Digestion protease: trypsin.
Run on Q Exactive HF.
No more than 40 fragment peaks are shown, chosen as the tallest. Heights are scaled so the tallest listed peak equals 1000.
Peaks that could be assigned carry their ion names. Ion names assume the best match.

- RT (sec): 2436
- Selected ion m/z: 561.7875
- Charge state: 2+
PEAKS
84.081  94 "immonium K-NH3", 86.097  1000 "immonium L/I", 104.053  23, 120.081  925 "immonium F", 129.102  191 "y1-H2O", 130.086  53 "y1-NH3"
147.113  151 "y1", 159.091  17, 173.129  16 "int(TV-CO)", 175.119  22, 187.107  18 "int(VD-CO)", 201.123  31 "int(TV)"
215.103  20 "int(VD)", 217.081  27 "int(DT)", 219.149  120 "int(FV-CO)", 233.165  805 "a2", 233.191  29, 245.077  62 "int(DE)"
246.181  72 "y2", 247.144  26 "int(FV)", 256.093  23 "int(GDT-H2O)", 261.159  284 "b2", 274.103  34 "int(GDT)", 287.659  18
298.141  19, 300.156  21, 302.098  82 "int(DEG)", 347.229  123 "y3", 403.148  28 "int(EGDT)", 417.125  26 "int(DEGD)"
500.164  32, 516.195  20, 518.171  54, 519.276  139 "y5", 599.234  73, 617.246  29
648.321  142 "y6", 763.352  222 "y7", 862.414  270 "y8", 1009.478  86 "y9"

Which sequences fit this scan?
#1 IFVDEGDTVK (0.99)

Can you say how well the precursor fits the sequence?
The calculated value is m/z 561.7875, and the resulting error is 0.0 ppm.

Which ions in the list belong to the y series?
y1, y2, y3, y5, y6, y7, y8 and y9.